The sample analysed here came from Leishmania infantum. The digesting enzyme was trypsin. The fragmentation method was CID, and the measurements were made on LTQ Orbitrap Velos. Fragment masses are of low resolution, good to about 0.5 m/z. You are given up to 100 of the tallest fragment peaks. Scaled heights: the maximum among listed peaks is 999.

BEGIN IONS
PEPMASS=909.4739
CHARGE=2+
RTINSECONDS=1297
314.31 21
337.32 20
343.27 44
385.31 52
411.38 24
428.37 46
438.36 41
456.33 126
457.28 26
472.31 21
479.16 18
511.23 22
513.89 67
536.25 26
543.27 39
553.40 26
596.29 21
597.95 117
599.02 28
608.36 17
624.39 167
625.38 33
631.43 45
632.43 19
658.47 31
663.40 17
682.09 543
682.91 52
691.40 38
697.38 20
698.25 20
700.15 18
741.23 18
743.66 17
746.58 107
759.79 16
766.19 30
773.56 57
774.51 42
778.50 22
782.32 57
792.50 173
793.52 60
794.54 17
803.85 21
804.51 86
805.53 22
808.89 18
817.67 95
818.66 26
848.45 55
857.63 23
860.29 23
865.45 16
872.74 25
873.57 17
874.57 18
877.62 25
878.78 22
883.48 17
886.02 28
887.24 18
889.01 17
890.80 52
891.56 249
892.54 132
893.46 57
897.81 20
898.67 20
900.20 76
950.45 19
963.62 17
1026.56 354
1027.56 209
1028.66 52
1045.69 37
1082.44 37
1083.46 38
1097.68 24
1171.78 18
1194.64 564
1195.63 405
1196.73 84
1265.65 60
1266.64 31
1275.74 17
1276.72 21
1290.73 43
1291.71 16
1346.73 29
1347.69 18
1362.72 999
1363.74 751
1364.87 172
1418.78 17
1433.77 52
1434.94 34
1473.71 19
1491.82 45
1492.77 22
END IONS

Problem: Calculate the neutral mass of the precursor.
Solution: That works out to 1816.933 Da: (m/z − 1.00728) × 2.

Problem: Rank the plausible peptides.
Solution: IAAAEPAPAPGVDDASPLR
Conf.: near certain

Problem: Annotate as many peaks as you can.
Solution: 385.31 -> y3+, 428.37 -> a5+, 438.36 -> b5-H2O+, 456.33 -> b5+, 457.28 -> b5+ isotope, 472.31 -> y4+, 513.89 -> y10++, 543.27 -> y5+, 553.40 -> b6+, 596.29 -> a7+, 597.95 -> y12++, 624.39 -> b7+, 625.38 -> b7+ isotope, 658.47 -> y6+, 682.09 -> y14++, 746.58 -> y15++, 792.50 -> b9+, 793.52 -> b9+ isotope, 817.67 -> y17++, 1026.56 -> y10+, 1045.69 -> b12+, 1097.68 -> y11+, 1194.64 -> y12+, 1195.63 -> y12+ isotope, 1265.65 -> y13+, 1266.64 -> y13+ isotope, 1346.73 -> b15+, 1347.69 -> b15+ isotope, 1362.72 -> y14+, 1363.74 -> y14+ isotope, 1433.77 -> b16+, 1434.94 -> b16+ isotope, 1491.82 -> y15+, 1492.77 -> y15+ isotope